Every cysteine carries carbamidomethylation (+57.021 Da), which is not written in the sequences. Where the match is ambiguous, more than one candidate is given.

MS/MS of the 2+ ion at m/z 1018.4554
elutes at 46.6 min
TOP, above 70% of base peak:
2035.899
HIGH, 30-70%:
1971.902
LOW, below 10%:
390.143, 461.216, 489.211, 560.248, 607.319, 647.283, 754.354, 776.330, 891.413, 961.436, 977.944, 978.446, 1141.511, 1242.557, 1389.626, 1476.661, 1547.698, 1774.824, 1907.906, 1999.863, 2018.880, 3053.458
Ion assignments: 390.143 -> b3; 461.216 -> a4; 489.211 -> b4; 560.248 -> b5; 607.319 -> y5; 647.283 -> b6; 754.354 -> y6; 776.330 -> b7-H2O; 891.413 -> y7; 961.436 -> y16^2+; 978.446 -> y8; 1141.511 -> y9; 1242.557 -> y10; 1389.626 -> y11; 1476.661 -> y12; 1547.698 -> y13; 1774.824 -> y15; 2035.899 -> precursor
Leading candidate: NM(+15.99)QVASFTYSHM(+15.99)MSLTR
ID confidence: good, 95%
Competing matches: NM(+15.99)QVASFTYSHMM(+15.99)SLTR [speculative, 5%]
Modified residues: oxidation on M2 and oxidation on M12
Calculated mass: 2034.8962 Da
Precursor error: +0.0 ppm
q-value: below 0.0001

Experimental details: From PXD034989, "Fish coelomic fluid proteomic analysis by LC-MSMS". Digested with trypsin. The mass spectrometer used for acquisition was timsTOF Pro.